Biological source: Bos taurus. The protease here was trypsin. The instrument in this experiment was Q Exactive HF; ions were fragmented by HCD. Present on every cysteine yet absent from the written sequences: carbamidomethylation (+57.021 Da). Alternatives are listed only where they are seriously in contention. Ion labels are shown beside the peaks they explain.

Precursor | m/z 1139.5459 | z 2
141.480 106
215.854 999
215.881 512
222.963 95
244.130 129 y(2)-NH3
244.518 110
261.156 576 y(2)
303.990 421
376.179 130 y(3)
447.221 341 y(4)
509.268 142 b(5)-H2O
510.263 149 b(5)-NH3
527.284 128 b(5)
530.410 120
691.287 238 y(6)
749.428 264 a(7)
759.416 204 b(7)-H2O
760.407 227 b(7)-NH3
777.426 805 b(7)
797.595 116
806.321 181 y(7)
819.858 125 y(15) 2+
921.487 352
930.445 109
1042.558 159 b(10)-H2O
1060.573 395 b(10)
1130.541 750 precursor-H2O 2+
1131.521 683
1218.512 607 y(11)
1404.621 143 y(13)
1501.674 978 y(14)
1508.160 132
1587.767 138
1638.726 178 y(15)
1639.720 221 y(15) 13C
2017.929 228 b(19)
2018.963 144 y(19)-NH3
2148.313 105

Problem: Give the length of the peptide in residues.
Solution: The peptide has 21 residues.

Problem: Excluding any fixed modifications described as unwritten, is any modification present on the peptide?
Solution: No modification to report.

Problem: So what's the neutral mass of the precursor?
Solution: 2277.077 Da, i.e. (m/z − 1.00728) × 2.

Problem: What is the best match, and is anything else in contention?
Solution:
1) EIGNLLHPSVPISDDEDADNK (confident)